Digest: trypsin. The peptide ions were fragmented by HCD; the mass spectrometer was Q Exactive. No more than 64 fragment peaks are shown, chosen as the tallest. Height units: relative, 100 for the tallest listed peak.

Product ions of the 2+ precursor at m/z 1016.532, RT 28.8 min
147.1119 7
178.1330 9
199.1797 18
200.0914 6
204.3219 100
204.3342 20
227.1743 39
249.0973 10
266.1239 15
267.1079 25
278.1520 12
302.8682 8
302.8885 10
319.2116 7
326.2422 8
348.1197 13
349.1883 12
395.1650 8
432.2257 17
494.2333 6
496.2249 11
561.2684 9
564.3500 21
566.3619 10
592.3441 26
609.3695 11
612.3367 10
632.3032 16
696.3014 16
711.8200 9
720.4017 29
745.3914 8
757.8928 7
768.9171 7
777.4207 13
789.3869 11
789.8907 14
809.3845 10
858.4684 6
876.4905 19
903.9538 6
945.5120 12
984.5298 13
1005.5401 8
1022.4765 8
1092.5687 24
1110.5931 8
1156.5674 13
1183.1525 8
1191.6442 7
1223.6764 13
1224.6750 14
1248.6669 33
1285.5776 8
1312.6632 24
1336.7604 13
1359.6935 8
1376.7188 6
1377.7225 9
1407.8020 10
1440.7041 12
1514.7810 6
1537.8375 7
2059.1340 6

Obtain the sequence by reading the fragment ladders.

With m/z 1016.532 and charge 2+, the precursor has a neutral mass of 2031.049 Da.

y-ion series, C-terminus onward, starting at 19.018 (water plus a proton):
y1 147.1119: +128.0941 = K
y2 278.1520: +131.0401 = M
y3 349.1883: +71.0363 = A
y4 496.2249: +147.0366 = M(+15.99)
y6 696.3014: +200.0765 = tentatively A + E, order unknown
y7 809.3845: +113.0831 = L/I
y(n) 1156.5674: +347.1829 = an unassigned stretch
y(n) 1312.6632: +156.0958 = tentatively R, or G + V, order unknown
y(n) 1440.7041: +128.0409 = Q
Going from the last y ion to the whole peptide (MH+): 591.35 = an unassigned stretch

Take a proton (1.007) as the start and read the b series from the N-terminus:
b2 227.1743: +226.1670 = maybe L/I + L/I
b3 326.2422: +99.0679 = V
b5 592.3441: +266.1019 = tentatively E + H, order unknown
b6 720.4017: +128.0576 = Q
b7 777.4207: +57.0190 = G
b8 876.4905: +99.0698 = V
b10 1110.5931: +234.1026 = tentatively A + Y, or F + S, or H + P, order unknown
b11 1223.6764: +113.0833 = L/I
b12 1336.7604: +113.0840 = L/I
b13 1407.8020: +71.0416 = A

Across the two ladders, b 1407.8020 to the complement of y 496.2249: 129.04 = E

These singly charged ions give only part of the sequence: <gap 226.1670>V<gap 266.1019>QGV<gap 234.1026>LLAEM(ox)AMK. L is written for L/I.

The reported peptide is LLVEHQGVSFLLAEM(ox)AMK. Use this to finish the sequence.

- LL: calculated 226.168, observed 226.1670
- EH: calculated 266.102, observed 266.1019
- SF: calculated 234.100, observed 234.1026
Total: 2031.053 Da calculated, 2031.049 Da from the precursor.

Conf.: 0.99
Explained peaks: y1 147.1119 | a2 199.1797 | b2 227.1743 | int. EH-H2O 249.0973 | int. HQ 266.1239 | int. EH 267.1079 | y2 278.1520 | b3 326.2422 | int. AEM(ox) 348.1197 | y3 349.1883 | int. EHQ 395.1650 | y4-CH4SO 432.2257 | int. VEHQ 494.2333 | y4 496.2249 | y5-CH4SO 561.2684 | a5 564.3500 | b5 592.3441 | b11++ 612.3367 | y6-CH4SO 632.3032 | y6 696.3014 | b6 720.4017 | y7-CH4SO 745.3914 | b14++ 768.9171 | b7 777.4207 | y14++ 789.3869 | y14++ isotope 789.8907 | y7 809.3845 | b8-H2O 858.4684 | b8 876.4905 | b9-H2O 945.5120 | parent-CH4SO++ 984.5298 | y9-CH4SO 1005.5401 | b10-H2O 1092.5687 | b10 1110.5931 | y10 1156.5674 | y11-CH4SO 1191.6442 | b11 1223.6764 | b11 isotope 1224.6750 | y12-CH4SO 1248.6669 | y12 1312.6632 | b12 1336.7604 | y13-CH4SO 1376.7188 | y13-CH4SO isotope 1377.7225 | b13 1407.8020 | y13 1440.7041